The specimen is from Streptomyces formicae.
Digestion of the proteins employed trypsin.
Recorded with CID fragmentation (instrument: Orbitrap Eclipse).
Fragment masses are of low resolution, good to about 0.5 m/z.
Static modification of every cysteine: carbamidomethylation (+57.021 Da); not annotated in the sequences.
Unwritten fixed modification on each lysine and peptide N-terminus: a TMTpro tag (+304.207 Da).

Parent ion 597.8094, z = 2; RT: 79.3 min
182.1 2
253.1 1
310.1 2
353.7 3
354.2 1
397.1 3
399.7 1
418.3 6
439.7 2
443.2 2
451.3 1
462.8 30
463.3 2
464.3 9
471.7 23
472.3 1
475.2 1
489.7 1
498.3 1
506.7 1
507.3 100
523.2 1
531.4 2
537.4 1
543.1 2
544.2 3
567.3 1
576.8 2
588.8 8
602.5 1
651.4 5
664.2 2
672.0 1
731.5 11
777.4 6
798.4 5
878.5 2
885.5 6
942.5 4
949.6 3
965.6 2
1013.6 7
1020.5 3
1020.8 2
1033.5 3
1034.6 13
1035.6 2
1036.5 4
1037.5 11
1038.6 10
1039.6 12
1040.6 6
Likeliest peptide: FAQFSGAY
Confidence: strong, 90%
Molecular formula: C51[13C]7H80N10[15N]2O15 | Calculated monoisotopic mass: 1193.6042 Da | Intensity explained: 14% | Bonds covered: 5 of 7 | Taxon: Streptomyces formicae | Precursor neutral mass: 1193.604 Da | Peptide ends: one end was not made by the enzyme | Residues the ladder does not order: F1-Q3
Fragment annotation: prec-H2O^2 (588.8) | b7 (1013.6) | b5 (885.5) | b4 (798.4) | b3 (651.4) | b6 (942.5) | y4 (397.1) | y5 (544.2) | y1 (182.1) | y3 (310.1) | y2 (253.1)